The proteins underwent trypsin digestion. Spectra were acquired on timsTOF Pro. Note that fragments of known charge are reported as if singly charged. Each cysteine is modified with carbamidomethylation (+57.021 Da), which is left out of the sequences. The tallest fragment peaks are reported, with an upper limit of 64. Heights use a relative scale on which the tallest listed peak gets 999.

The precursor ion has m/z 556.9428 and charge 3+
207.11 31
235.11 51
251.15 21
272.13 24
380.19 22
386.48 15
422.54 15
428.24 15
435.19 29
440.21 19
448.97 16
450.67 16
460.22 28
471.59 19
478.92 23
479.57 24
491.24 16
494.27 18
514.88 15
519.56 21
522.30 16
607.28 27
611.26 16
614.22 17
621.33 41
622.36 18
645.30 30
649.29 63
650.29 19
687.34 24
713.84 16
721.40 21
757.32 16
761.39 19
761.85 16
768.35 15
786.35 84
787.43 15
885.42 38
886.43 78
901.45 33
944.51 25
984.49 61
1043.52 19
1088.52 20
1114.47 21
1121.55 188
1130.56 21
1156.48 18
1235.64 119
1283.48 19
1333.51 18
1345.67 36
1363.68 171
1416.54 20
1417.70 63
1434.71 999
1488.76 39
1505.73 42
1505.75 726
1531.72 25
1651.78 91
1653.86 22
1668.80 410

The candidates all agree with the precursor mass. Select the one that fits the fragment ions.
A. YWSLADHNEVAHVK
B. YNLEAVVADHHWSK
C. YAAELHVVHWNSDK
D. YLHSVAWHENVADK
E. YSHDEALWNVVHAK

Answer: C
Matched b and y ions by option: 2 for A, 2 for B, 11 for C, 2 for D and 2 for E.

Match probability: 0.99
Annotation: 207.11 -> a2, 235.11 -> b2, 251.15 -> internal LH, 272.13 -> internal AAE, 380.19 -> internal ELH, 435.19 -> b4, 649.29 -> y5, 761.85 -> b13²⁺, 768.35 -> y6-H2O, 786.35 -> y6, 885.42 -> y7, 984.49 -> y8, 1121.55 -> y9, 1345.67 -> y11-H2O, 1363.68 -> y11, 1434.71 -> y12, 1505.75 -> y13, 1668.80 -> precursor